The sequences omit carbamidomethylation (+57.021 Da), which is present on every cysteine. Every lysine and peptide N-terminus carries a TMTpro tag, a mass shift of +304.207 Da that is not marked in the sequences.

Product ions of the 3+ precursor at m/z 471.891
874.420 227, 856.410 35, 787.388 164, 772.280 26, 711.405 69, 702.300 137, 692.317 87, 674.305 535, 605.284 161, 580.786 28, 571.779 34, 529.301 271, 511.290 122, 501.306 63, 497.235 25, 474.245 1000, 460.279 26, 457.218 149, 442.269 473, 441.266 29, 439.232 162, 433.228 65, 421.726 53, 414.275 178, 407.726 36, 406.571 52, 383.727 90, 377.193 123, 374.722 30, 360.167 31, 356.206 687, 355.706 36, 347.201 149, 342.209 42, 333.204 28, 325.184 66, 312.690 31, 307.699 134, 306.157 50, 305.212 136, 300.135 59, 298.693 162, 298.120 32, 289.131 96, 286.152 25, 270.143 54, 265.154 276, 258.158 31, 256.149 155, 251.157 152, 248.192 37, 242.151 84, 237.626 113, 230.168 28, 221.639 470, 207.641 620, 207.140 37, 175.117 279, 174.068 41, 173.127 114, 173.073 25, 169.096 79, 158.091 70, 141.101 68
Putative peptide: HSIS[Phospho]MPAMR, 99%
Mods: phosphorylation on S4
Calculated mass: 1412.6630 Da
Precursor neutral mass: 1412.651 Da
Residues the ladder does not order: none
Assigned peaks: [(175.12, "y1"), (306.16, "y2"), (377.19, "y3"), (474.25, "y4"), (237.63, "y4^2+"), (605.28, "y5"), (772.28, "y6"), (442.27, "b1"), (221.64, "b1^2+"), (529.30, "b2"), (265.15, "b2^2+"), (158.09, "y1-17"), (289.13, "y2-17"), (360.17, "y3-17"), (457.22, "y4-17"), (674.31, "y6-98"), (787.39, "y7-98"), (874.42, "y8-98"), (511.29, "b2-18"), (256.15, "b2-18^2+"), (312.69, "b3-18^2+"), (711.41, "b4-98"), (356.21, "b4-98^2+"), (421.73, "b5-98^2+"), (414.28, "a1"), (501.31, "a2"), (439.23, "precursor-98^3+"), (141.10, "PA-28 internal"), (169.10, "PA internal"), (300.14, "MPA internal"), (305.21, "intact tag")]

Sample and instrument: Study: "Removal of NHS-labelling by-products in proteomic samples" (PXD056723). The study's record names Homo sapiens and Bos taurus. Proteins were subjected to digestion with trypsin. Instrument = Orbitrap Ascend; fragmentation = HCD.